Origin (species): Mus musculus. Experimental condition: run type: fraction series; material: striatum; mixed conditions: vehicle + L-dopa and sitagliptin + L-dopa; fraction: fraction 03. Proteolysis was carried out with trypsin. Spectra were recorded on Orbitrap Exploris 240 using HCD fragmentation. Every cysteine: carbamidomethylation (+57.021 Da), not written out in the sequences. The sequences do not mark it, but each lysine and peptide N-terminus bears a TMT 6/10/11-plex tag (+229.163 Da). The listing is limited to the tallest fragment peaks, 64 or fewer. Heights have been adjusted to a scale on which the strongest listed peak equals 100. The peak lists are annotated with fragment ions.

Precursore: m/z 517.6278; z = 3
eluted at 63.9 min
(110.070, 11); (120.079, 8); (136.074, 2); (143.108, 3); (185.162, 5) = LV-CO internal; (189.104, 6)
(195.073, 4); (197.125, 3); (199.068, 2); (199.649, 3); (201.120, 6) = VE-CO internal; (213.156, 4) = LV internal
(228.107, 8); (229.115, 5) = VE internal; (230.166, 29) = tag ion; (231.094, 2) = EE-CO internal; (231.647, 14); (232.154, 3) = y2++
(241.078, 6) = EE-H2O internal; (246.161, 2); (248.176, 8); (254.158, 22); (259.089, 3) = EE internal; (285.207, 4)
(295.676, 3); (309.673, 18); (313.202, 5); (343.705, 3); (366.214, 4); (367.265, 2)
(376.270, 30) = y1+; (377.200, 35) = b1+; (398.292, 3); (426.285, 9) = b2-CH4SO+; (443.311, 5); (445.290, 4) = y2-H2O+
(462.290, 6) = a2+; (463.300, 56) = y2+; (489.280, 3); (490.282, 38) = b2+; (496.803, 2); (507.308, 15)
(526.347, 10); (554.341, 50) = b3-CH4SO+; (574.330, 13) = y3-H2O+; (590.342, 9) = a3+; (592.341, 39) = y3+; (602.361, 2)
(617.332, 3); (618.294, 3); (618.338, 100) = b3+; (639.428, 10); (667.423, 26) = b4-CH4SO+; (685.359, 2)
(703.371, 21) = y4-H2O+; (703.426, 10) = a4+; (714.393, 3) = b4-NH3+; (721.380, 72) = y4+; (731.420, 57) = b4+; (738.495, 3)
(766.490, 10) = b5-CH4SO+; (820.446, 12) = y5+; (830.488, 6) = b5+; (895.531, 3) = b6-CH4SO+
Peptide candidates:
* M(ox)LQLVEESK: high, 99%
Mods: oxidation on M1 | Formula: C62[13C]8H121N13[15N]2O21S | Calculated monoisotopic mass: 1549.8791 Da | Share of listed intensity explained: 77% | From protein: Synaptosomal-associated protein 25 (Snap25, P60879) | Residues: 32-40 | Precursor neutral mass: 1549.862 Da | Order not fixed by the main ion series: none